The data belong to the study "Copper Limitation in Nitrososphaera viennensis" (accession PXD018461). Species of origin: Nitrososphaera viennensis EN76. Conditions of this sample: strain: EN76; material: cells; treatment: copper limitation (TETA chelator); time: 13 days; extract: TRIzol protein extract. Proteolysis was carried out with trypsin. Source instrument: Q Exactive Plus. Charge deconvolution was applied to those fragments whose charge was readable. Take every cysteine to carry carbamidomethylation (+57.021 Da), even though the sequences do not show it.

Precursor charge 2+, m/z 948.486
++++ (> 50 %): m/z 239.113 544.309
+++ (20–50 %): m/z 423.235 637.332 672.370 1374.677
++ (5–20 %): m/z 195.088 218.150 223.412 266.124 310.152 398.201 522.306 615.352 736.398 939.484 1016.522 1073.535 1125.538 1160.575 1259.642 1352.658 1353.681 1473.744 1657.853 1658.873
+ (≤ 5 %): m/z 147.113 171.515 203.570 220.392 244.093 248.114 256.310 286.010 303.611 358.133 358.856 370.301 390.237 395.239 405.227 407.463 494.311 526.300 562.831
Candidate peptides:
* HTALVDVSGGGMVGAPGTAAK	firm
Modified residues: none | Theoretical neutral mass: 1894.9571 Da | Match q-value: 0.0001 | Protein match: Aspartokinase (thrA, A0A060HPC4) | Location: 321-341 | Species: Nitrososphaera viennensis | Observed mass: 1894.957 Da | Stretches of unproven order: H1-T2, G10-M12, P16-G17, T18-A19
Interpreted peaks: [(147.113, "y1"), (218.150, "y2"), (239.113, "b2"), (310.152, "b3"), (390.237, "y4"), (395.239, "a4"), (398.201, "internal PGTAA"), (405.227, "b4-H2O"), (423.235, "b4"), (494.311, "a5"), (522.306, "b5"), (526.300, "y6-H2O"), (544.309, "y6"), (615.352, "y7"), (637.332, "b6"), (672.370, "y8"), (736.398, "b7"), (939.484, "p-H2O++"), (1016.522, "y12"), (1073.535, "y13"), (1125.538, "b12"), (1160.575, "y14"), (1259.642, "y15"), (1352.658, "b15"), (1374.677, "y16"), (1473.744, "y17"), (1657.853, "y19")]